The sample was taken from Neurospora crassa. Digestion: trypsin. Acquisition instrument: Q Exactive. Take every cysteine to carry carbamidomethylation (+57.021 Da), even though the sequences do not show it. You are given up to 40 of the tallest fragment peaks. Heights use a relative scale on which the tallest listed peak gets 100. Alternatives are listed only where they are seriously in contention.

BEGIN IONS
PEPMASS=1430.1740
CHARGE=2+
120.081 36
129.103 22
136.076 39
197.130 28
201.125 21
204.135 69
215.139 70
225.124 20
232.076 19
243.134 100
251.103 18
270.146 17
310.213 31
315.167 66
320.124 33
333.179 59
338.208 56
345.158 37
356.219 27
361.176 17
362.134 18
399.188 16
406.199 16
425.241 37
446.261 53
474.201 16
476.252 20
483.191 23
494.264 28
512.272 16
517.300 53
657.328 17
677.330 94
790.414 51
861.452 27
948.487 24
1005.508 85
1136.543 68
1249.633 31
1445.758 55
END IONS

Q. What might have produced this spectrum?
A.
1. ELLSSYGFDGDETPVIMGSALCALEGK | 99%

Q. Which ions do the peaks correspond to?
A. imm(F) at 120.08 | y1-H2O+ at 129.10 | imm(Y) at 136.08 | internal-PV at 197.13 | internal-LS at 201.13 | y2+ at 204.14 | a2+ at 215.14 | b2-H2O+ at 225.12 | internal-CA at 232.08 | b2+ at 243.13 | internal-SY at 251.10 | internal-PVI at 310.21 | y3-H2O+ at 315.17 | internal-GFD at 320.12 | y3+ at 333.18 | b3-H2O+ at 338.21 | internal-ALC at 345.16 | b3+ at 356.22 | b4-H2O+ at 425.24 | y4+ at 446.26 | internal-CALE at 474.20 | internal-YGFD at 483.19 | b5-H2O+ at 512.27 | y5+ at 517.30 | y6+ at 677.33 | y7+ at 790.41 | y8+ at 861.45 | y9+ at 948.49 | y10+ at 1005.51 | y11+ at 1136.54 | y12+ at 1249.63 | y14+ at 1445.76